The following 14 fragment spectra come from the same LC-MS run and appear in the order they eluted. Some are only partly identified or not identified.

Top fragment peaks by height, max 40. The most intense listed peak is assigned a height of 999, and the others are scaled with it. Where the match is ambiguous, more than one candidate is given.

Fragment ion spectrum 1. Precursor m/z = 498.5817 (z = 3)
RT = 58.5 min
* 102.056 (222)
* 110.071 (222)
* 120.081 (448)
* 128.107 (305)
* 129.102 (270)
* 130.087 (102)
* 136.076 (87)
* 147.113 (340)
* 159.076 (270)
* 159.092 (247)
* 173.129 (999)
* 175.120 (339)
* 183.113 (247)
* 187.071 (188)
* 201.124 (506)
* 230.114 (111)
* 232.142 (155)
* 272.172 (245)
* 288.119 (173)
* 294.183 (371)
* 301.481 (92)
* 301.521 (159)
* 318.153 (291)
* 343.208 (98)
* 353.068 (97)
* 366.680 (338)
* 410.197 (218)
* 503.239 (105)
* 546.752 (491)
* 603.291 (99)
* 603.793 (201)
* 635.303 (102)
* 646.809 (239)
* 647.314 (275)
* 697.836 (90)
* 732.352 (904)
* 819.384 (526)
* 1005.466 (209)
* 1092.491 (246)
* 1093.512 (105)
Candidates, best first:
#1 VTSLSWSPHHEGR at M+1 (very high, 99%)
Assigned peaks: 102.056 is imm(E), 110.071 is imm(H), 159.076 is int. EG-CO, 159.092 is imm(W), 173.129 is a2, 175.120 is y1, 183.113 is b2-H2O, 187.071 is int. EG, 201.124 is b2, 232.142 is y2, 318.153 is y5²⁺, 366.680 is y6²⁺, 410.197 is y7²⁺, 503.239 is y8²⁺, 546.752 is y9²⁺, 603.291 is y10²⁺, 603.793 is y10²⁺ 13C, 635.303 is y5, 646.809 is y11²⁺, 647.314 is y11²⁺ 13C, 732.352 is y6, 819.384 is y7, 1005.466 is y8, 1092.491 is y9

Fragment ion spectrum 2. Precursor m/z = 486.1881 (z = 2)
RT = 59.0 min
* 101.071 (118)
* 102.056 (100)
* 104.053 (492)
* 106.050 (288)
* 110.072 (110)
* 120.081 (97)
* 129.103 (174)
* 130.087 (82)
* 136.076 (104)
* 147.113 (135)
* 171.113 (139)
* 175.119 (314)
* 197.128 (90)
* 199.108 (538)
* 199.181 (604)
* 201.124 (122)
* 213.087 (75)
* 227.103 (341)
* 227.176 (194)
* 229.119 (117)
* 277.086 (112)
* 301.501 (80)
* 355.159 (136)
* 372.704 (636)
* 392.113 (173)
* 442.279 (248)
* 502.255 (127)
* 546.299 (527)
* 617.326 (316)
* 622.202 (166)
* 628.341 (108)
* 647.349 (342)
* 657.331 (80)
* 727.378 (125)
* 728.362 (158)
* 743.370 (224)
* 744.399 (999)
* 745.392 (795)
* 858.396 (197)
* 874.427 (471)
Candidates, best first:
#1 TEM(+15.99)EDLMS (low, 50%)
#2 another sequence or form (low, 50%)
Assigned peaks: 102.056 is imm(E), 104.053 is imm(M), 106.050 is y1, 213.087 is b2-H2O, 622.202 is b5

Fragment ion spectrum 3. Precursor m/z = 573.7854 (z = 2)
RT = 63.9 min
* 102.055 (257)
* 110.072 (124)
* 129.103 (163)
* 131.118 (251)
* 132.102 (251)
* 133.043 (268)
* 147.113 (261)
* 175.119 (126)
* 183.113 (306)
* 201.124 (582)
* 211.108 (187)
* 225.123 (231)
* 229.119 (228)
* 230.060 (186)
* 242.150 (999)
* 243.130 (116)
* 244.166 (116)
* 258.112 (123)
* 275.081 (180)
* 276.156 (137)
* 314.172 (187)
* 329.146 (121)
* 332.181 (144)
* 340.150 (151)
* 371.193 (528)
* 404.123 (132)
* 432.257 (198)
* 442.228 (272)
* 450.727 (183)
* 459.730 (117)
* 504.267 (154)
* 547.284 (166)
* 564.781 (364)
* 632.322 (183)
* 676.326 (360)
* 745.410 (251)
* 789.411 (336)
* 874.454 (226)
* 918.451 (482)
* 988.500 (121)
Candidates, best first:
#1 EVELEDERK (very high, 99%)
Assigned peaks: 102.055 is a1, 129.103 is y1-H2O, 147.113 is y1, 201.124 is a2, 211.108 is b2-H2O, 229.119 is b2, 340.150 is b3-H2O, 432.257 is y3, 450.727 is y7-H2O²⁺, 459.730 is y7²⁺, 547.284 is y4, 564.781 is precursor-H2O²⁺, 676.326 is y5, 789.411 is y6, 918.451 is y7

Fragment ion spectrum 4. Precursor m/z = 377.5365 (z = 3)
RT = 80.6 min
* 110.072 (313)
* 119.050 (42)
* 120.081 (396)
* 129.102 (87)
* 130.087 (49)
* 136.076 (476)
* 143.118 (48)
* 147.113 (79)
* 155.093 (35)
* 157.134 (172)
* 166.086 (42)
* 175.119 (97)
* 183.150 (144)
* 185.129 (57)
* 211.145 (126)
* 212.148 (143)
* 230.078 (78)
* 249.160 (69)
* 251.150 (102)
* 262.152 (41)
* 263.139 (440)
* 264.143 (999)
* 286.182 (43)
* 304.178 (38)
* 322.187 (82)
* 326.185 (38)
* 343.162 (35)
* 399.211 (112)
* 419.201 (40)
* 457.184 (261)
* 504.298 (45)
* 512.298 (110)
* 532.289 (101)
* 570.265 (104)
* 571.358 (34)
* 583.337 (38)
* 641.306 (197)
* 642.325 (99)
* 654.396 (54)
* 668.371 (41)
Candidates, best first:
#1 YLDNIIHSR (low, 55%)
#2 another sequence or form (low, 45%)
Assigned peaks: 110.072 is imm(H), 136.076 is imm(Y), 175.119 is y1, 249.160 is a2, 262.152 is y2, 343.162 is int. LDN, 399.211 is y3, 512.298 is y4

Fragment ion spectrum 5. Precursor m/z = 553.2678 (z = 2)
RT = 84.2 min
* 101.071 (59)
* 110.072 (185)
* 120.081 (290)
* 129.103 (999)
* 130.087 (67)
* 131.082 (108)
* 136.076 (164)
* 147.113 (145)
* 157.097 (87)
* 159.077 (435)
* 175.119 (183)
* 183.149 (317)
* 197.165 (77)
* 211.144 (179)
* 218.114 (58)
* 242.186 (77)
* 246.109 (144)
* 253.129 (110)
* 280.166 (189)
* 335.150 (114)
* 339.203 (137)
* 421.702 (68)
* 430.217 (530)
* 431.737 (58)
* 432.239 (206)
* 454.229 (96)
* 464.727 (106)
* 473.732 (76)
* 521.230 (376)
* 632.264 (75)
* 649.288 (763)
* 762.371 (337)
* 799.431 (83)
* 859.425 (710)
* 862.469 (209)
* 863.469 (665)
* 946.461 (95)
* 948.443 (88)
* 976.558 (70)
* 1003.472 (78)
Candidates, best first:
#1 TGSPLQWC(+57.02)R at M+1 (very high, 99%)
Assigned peaks: 101.071 is imm(Q), 131.082 is a2, 159.077 is b2, 175.119 is y1, 183.149 is int. PL-CO, 211.144 is int. PL, 218.114 is a3, 246.109 is b3, 335.150 is y2, 339.203 is int. PLQ, 421.702 is y6-NH3²⁺, 430.217 is y6²⁺, 464.727 is y7-H2O²⁺, 473.732 is y7²⁺, 521.230 is y3, 632.264 is y4-NH3, 649.288 is y4, 762.371 is y5, 859.425 is y6, 946.461 is y7, 1003.472 is y8

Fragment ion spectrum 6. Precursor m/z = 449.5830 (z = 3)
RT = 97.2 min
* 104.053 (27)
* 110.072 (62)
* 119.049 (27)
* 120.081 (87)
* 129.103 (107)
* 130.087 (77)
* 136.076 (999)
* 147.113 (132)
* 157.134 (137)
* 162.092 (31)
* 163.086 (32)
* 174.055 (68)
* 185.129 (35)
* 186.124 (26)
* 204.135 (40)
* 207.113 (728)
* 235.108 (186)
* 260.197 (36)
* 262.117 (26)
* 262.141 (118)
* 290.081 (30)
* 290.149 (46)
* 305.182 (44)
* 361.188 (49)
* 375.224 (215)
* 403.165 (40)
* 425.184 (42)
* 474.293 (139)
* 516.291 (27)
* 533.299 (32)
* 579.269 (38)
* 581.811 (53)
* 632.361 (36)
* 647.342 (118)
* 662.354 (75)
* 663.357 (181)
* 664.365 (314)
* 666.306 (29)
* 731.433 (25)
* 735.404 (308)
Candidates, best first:
#1 ALMDK(+57.02)VVEVTGK (low, 40%)
#2 another sequence or form (low, 60%)
Assigned peaks: 104.053 is imm(M), 129.103 is y1-H2O, 130.087 is y1-NH3, 147.113 is y1, 157.134 is a2, 185.129 is b2, 186.124 is y2-H2O, 204.135 is y2, 305.182 is y3, 516.291 is y9²⁺, 533.299 is y5, 581.811 is y10²⁺, 632.361 is y6, 731.433 is y7

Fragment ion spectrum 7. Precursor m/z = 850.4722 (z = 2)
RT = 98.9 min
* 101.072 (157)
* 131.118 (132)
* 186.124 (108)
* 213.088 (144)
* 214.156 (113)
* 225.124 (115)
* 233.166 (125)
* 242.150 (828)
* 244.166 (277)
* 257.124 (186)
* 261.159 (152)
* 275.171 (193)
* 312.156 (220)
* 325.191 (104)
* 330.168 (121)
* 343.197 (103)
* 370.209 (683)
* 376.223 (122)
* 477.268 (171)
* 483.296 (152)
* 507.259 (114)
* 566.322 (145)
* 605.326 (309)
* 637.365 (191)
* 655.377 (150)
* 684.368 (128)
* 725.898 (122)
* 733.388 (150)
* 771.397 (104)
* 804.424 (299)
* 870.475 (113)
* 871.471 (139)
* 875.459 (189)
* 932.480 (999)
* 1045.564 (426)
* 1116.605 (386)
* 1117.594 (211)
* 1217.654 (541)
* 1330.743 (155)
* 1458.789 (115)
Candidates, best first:
#1 IQQLTALGAAQGATTK(+57.02)A (moderate, 75%)
#2 another sequence or form (very low, 25%)
Assigned peaks: 101.072 is imm(Q), 214.156 is a2, 225.124 is b2-NH3, 242.150 is b2, 257.124 is int. QQ, 275.171 is y2, 343.197 is int. QLT, 370.209 is b3, 376.223 is y3, 477.268 is y4, 483.296 is b4, 566.322 is b5-H2O, 605.326 is y6, 637.365 is b6-H2O, 655.377 is b6, 733.388 is y7, 804.424 is y8, 875.459 is y9, 932.480 is y10, 1045.564 is y11, 1116.605 is y12, 1217.654 is y13, 1330.743 is y14, 1458.789 is y15

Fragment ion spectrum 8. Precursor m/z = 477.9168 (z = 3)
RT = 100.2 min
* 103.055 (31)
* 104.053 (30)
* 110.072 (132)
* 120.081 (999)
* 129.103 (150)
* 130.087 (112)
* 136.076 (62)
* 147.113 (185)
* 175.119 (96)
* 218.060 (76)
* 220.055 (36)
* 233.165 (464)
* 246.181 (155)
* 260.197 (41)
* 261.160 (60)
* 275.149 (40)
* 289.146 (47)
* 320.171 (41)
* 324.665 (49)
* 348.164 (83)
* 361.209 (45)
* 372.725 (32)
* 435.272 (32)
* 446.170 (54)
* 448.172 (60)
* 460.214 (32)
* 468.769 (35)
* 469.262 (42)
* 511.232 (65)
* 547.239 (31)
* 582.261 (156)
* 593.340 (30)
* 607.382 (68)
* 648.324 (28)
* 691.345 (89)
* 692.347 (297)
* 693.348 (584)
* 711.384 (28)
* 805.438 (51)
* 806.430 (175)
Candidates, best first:
#1 HRDPAAAELFFR at M+2 (low, 50%)
#2 another sequence or form (low, 50%)
Assigned peaks: 110.072 is imm(H), 120.081 is imm(F), 175.119 is y1, 289.146 is b5²⁺, 324.665 is b6²⁺, 469.262 is y3, 648.324 is b6, 711.384 is y5

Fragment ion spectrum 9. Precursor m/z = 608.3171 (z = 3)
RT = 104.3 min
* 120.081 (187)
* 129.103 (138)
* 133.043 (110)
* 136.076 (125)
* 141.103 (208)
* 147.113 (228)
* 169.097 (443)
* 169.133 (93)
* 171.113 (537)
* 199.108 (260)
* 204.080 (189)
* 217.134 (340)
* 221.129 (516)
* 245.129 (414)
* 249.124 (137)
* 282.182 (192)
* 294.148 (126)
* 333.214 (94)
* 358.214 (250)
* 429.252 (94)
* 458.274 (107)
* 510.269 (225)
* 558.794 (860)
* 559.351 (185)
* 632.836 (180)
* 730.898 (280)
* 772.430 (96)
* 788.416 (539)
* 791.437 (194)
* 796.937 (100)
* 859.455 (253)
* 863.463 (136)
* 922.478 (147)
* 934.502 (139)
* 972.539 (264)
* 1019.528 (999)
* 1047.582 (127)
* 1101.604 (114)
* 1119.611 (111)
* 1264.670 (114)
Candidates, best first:
#1 TFNPVYSGK(+57.02)DVIAQAR (low, 40%)
#2 another sequence or form (low, 60%)
Assigned peaks: 120.081 is imm(F), 136.076 is imm(Y), 221.129 is a2, 249.124 is b2, 632.836 is y11²⁺, 730.898 is y13²⁺, 772.430 is y7, 1101.604 is y10, 1264.670 is y11

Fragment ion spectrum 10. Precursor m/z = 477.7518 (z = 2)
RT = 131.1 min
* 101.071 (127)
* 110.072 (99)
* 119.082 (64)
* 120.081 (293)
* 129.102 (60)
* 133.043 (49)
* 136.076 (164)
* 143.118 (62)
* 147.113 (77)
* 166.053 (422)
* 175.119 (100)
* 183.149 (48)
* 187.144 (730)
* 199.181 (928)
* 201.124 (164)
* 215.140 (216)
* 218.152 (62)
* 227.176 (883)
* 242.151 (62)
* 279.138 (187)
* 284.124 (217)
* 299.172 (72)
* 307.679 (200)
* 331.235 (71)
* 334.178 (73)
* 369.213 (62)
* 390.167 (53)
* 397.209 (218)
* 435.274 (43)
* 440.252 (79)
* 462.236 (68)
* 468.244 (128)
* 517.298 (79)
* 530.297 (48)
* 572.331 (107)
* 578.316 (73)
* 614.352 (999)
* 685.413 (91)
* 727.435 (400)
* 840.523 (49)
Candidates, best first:
#1 TLYGLQLM(+15.99) (low, 50%)
#2 another sequence or form (low, 50%)
Assigned peaks: 101.071 is imm(Q), 136.076 is imm(Y), 166.053 is y1, 187.144 is a2, 215.140 is b2, 279.138 is y2, 299.172 is int. GLQ, 334.178 is int. LYG, 390.167 is y3-NH3, 462.236 is int. YGLQ, 530.297 is b5-H2O

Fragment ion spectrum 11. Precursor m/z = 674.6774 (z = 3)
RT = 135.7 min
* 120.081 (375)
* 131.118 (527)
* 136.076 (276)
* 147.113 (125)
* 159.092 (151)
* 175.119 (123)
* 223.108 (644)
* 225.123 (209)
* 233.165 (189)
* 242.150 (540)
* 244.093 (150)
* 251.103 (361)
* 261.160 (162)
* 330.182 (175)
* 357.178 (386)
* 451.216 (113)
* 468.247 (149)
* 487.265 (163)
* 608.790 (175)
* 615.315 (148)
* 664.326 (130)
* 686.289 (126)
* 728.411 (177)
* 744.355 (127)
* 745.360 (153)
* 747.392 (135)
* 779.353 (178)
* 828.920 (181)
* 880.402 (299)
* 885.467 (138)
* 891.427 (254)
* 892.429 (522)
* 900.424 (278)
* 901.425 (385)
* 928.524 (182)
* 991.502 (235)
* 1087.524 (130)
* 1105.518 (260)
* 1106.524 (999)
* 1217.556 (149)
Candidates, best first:
#1 SYLYLDEAHSIGALGPTGR at M+2 (high, 90%)
Assigned peaks: 136.076 is imm(Y), 175.119 is y1, 223.108 is a2, 242.150 is int. IGA, 251.103 is b2, 487.265 is y5, 728.411 is y8, 747.392 is y15²⁺, 828.920 is y16²⁺, 885.467 is y17²⁺, 928.524 is y10

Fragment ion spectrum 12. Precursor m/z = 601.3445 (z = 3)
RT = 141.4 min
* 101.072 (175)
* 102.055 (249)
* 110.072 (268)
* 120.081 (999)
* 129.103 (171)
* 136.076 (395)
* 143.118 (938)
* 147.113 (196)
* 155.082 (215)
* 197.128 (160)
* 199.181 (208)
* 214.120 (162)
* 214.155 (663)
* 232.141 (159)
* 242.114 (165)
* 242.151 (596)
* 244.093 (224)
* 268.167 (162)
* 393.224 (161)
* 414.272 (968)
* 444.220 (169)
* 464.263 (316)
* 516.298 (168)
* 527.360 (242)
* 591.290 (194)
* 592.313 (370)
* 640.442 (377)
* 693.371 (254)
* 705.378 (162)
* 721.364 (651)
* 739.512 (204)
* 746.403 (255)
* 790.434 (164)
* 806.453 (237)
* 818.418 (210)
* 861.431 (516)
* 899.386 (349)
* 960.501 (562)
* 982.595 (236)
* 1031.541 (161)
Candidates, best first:
#1 HIAAAQEVNEVLLPGLK (very high, 99%)
Assigned peaks: 101.072 is imm(Q), 102.055 is imm(E), 110.072 is imm(H), 129.103 is y1-H2O, 147.113 is y1, 214.120 is int. AAA, 268.167 is int. LPG, 393.224 is b4, 414.272 is y4, 464.263 is b5, 527.360 is y5, 640.442 is y6, 693.371 is a7, 721.364 is b7, 739.512 is y7, 982.595 is y9

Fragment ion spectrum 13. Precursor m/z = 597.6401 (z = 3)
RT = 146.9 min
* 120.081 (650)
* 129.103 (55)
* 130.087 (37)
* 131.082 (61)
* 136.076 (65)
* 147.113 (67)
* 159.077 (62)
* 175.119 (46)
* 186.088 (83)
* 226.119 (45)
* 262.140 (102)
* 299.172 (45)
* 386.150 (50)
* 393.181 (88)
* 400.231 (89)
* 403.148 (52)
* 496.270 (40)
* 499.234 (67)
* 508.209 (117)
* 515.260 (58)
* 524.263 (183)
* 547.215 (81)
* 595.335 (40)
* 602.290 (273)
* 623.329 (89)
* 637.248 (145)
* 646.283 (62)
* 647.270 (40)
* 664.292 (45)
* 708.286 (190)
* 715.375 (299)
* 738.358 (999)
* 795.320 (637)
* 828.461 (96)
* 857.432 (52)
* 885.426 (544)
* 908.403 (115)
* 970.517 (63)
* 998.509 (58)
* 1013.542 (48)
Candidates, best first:
#1 ETGNYVIGQILSDQPR at M+1 (very high, 99%)
Assigned peaks: 136.076 is imm(Y), 175.119 is y1, 299.172 is int. IGQ, 400.231 is y3, 515.260 is y4, 547.215 is b5-H2O, 602.290 is y5, 646.283 is b6-H2O, 647.270 is b6-NH3, 664.292 is b6, 715.375 is y6, 828.461 is y7, 1013.542 is y9

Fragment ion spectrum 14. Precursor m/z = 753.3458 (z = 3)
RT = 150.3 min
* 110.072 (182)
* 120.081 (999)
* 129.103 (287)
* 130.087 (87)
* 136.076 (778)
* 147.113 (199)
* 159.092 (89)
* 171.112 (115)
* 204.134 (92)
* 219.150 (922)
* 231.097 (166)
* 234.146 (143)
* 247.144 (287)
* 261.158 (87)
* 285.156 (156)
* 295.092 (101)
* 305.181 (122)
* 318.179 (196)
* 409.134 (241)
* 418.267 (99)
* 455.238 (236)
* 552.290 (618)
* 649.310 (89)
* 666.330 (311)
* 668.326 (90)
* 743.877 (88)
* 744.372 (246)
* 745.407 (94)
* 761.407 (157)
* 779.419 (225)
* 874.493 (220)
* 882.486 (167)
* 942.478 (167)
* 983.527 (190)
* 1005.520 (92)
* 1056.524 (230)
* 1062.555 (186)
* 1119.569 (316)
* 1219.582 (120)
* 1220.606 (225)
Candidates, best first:
#1 VFSDVM(+15.99)DDLYNYINPHNGK at M+1 (very high, 99%)
Assigned peaks: 110.072 is imm(H), 120.081 is imm(F), 129.103 is y1-H2O, 130.087 is y1-NH3, 136.076 is imm(Y), 147.113 is y1, 204.134 is y2, 219.150 is a2, 247.144 is b2, 318.179 is y3, 455.238 is y4, 552.290 is y5, 649.310 is y6-NH3, 666.330 is y6, 779.419 is y7, 942.478 is y8, 1056.524 is y9, 1219.582 is y10

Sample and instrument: Experimental condition: organism: Gallus gallus; fraction: high-pH fraction 7. Enzyme used for proteolysis: trypsin. The peptide ions were fragmented by HCD; the mass spectrometer was Q Exactive.